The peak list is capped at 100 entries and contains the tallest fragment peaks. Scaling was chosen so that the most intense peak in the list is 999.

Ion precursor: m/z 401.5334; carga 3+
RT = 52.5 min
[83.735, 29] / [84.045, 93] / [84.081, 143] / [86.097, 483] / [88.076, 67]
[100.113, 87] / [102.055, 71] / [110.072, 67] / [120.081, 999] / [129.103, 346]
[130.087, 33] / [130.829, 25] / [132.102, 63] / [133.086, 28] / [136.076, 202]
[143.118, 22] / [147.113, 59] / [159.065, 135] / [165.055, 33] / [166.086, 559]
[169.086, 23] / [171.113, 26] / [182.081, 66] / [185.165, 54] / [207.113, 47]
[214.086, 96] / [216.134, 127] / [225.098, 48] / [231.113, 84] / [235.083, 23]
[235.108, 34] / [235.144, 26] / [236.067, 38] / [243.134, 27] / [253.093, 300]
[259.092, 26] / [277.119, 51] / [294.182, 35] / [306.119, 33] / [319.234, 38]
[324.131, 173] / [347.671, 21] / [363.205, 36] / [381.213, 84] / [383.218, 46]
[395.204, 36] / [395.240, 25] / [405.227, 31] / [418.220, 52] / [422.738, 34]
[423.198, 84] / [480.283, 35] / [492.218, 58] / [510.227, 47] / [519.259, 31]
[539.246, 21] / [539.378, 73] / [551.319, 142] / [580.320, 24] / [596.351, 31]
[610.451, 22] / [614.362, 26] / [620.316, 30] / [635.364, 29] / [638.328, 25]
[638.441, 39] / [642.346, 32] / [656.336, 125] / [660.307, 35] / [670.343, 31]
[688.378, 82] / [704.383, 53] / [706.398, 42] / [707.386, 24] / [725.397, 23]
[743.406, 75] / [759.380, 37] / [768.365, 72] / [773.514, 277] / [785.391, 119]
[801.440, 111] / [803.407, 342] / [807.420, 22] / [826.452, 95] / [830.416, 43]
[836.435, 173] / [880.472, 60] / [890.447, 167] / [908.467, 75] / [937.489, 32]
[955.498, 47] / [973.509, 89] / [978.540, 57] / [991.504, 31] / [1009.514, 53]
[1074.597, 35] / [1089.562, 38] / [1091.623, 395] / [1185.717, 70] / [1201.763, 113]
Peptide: FM[Oxidation]KRDLTEF, 95%
Calculated monoisotopic mass: 1201.5801 Da; Precursor mass error: -1.5 ppm; Cleavages seen: 4 of 8; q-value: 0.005; Taxon: Homo sapiens; Measured neutral mass: 1201.578 Da; Order not fixed by the main ion series: F1-D5
Fragment annotation: 84.05 (E-H2O immonium) | 84.08 (K-NH3 immonium) | 86.10 (L/I immonium) | 102.06 (E immonium) | 120.08 (F immonium) | 166.09 (y1) | 231.11 (b2-CH4SO) | 277.12 (y2-H2O) | 347.67 (b5^2+) | 519.26 (b8^2+) | 807.42 (b6) | 880.47 (a7) | 908.47 (b7) | 973.51 (b8-CH4SO)

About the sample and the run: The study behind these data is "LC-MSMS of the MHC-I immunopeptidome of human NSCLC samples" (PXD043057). The sample is from Homo sapiens. Recorded for this sample: material: lung tumor tissue; clinical group: non-small cell lung carcinoma; extract: MHC class I immunoprecipitation (W6/32), eluted peptides. The workflow contained no protease digestion step. The instrument used was orbitrap.